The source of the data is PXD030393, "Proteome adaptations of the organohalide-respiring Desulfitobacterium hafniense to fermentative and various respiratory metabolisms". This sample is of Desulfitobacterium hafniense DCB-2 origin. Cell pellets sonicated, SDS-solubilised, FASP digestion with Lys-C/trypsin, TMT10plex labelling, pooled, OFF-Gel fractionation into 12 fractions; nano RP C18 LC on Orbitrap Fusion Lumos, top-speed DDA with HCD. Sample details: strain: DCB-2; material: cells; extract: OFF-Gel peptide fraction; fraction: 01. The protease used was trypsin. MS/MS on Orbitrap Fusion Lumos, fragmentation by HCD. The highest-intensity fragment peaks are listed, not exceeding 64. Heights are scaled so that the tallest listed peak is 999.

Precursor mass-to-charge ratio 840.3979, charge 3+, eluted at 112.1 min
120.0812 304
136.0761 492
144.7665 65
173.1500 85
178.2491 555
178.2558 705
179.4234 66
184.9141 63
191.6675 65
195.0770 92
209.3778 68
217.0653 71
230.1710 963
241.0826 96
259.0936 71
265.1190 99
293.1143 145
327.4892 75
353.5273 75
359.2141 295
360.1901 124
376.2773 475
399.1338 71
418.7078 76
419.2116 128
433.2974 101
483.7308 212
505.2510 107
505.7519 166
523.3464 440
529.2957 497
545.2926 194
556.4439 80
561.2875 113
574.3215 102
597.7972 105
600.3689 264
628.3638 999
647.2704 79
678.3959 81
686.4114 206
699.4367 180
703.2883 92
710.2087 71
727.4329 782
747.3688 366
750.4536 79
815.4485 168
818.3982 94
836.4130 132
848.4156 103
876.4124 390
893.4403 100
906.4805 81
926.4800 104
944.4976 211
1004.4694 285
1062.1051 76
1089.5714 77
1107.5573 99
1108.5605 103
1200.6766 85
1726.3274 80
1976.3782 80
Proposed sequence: (tmt)-EWW(ox)EQM(ox)NFYEEYFK(tmt) 0.60 or (tmt)-EW(ox)WEQM(ox)NFYEEYFK(tmt) 0.15
The doubt is over which residue is modified.
Measured neutral mass: 2518.172 Da
Annotated peaks (best match):
120.0812 304 imm F
136.0761 492 imm Y
144.7665 65 unassigned
173.1500 85 unassigned
178.2491 555 unassigned
178.2558 705 unassigned
179.4234 66 unassigned
184.9141 63 unassigned
191.6675 65 unassigned
195.0770 92 unassigned
209.3778 68 unassigned
217.0653 71 unassigned
230.1710 963 intact tag
241.0826 96 unassigned
259.0936 71 unassigned
265.1190 99 unassigned
293.1143 145 unassigned
327.4892 75 unassigned
353.5273 75 unassigned
359.2141 295 b1
360.1901 124 unassigned
376.2773 475 y1
399.1338 71 unassigned
418.7078 76 unassigned
419.2116 128 unassigned
433.2974 101 unassigned
483.7308 212 unassigned
505.2510 107 unassigned
505.7519 166 unassigned
523.3464 440 y2
529.2957 497 unassigned
545.2926 194 b2
556.4439 80 unassigned
561.2875 113 unassigned
574.3215 102 unassigned
597.7972 105 unassigned
600.3689 264 unassigned
628.3638 999 unassigned
647.2704 79 unassigned
678.3959 81 unassigned
686.4114 206 y3
699.4367 180 unassigned
703.2883 92 unassigned
710.2087 71 unassigned
727.4329 782 unassigned
747.3688 366 b3
750.4536 79 unassigned
815.4485 168 y4
818.3982 94 unassigned
836.4130 132 unassigned
848.4156 103 a4
876.4124 390 b4
893.4403 100 unassigned
906.4805 81 unassigned
926.4800 104 y5-H2O
944.4976 211 y5
1004.4694 285 b5
1062.1051 76 unassigned
1089.5714 77 unassigned
1107.5573 99 y6
1108.5605 103 y6 M+1
1200.6766 85 unassigned
1726.3274 80 unassigned
1976.3782 80 unassigned